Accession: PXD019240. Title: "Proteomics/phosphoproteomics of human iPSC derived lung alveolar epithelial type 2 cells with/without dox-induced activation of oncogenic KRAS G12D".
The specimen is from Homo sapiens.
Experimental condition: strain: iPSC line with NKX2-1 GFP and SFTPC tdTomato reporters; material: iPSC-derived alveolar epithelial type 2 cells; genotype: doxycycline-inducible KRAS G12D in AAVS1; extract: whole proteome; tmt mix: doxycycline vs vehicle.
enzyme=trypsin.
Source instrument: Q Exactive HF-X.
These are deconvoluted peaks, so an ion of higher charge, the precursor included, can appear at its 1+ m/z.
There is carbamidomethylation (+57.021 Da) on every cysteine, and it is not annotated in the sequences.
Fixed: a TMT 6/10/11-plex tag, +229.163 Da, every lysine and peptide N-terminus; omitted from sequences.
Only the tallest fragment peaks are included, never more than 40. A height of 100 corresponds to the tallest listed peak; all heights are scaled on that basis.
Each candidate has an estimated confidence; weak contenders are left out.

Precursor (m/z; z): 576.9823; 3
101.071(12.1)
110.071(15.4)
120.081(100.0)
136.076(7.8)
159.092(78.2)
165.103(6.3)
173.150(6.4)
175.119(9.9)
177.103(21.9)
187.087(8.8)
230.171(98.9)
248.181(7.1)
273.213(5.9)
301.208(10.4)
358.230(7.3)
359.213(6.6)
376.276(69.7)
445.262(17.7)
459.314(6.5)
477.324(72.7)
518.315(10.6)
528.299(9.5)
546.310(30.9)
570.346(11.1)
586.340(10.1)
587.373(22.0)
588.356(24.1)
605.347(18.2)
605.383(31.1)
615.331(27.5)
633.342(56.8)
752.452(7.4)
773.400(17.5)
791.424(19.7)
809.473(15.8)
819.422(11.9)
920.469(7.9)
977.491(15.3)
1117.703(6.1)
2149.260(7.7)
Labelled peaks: 376.276 is y1 | 477.324 is y2 | 605.383 is y3 | 752.452 is y4 | 809.473 is y5 | 301.208 is b1 | 358.230 is b2 | 445.262 is b3 | 546.310 is b4 | 633.342 is b5 | 819.422 is b6 | 920.469 is b7 | 977.491 is b8 | 459.314 is y2-18 | 587.373 is y3-18 | 588.356 is y3-17 | 528.299 is b4-18 | 615.331 is b5-18 | 273.213 is a1 | 518.315 is a4 | 605.347 is a5 | 791.424 is a6 | 101.071 is imm Q | 120.081 is imm F | 159.092 is imm W | 230.171 is cleaved tag
Rank 1: AGSTSWTGFQTK
Probability: 0.99
PTMs: only the fixed ones
Mass error: +0.1 ppm
Bond coverage: 11 of 11
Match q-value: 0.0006
Protein: RNA-binding protein 28 (RBM28, Q9NW13)
Location: 642-653
Protein's organism: Homo sapiens